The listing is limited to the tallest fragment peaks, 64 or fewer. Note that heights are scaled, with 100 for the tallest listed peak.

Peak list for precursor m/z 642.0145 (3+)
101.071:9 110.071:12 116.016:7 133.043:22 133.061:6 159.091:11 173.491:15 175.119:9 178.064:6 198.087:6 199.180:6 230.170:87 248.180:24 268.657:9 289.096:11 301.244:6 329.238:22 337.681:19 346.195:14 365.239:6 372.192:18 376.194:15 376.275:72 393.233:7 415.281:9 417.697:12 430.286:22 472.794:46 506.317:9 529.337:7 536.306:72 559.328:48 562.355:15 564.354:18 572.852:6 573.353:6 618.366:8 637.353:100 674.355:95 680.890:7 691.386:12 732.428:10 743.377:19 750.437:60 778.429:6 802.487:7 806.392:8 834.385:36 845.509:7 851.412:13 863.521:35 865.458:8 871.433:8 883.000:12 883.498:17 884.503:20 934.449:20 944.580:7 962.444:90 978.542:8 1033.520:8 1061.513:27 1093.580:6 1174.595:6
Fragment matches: y1 (376.275) | y2 (536.306) | y2^2 (268.657) | y3 (637.353) | y4 (750.437) | y5 (863.521) | b1 (329.238) | b2 (430.286) | b3 (559.328) | b4 (674.355) | b5 (834.385) | b6 (962.444) | b7 (1061.513) | b8 (1174.595) | y4-18 (732.428) | y5-18 (845.509) | y6-18 (944.580) | y6-18^2 (472.794) | a1 (301.244) | a5 (806.392) | a6 (934.449) | a7 (1033.520) | internal-C[Carbamidomethyl]Q (289.096) | imm. Q (101.071) | imm. C(cam) (133.043) | whole tag (230.170)
Candidate: [TMT6plex]-VTEDC[Carbamidomethyl]QVLLTC[Carbamidomethyl]K[TMT6plex], confident
Mods: a TMT 6/10/11-plex tag on the N-terminus, carbamidomethylation on C5, carbamidomethylation on C11 and a TMT 6/10/11-plex tag on K12 | Elemental formula: C76[13C]8H144N18[15N]2O26S2 | Theoretical neutral mass: 1923.0211 Da | Explained intensity: 69% | Bonds covered: 11 of 11 | Protein match: Myomesin-3 (MYOM3, A0A4X1VZ22) | Location: 1290-1301 | Measured neutral mass: 1923.022 Da | Order not fixed by the main ion series: none

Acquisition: The sample derives from Sus scrofa domesticus. Sample details: strain: Large White; material: myocardial tissue. Peptides were produced with trypsin as the protease. MS instrument: Orbitrap Fusion | fragmentation: HCD.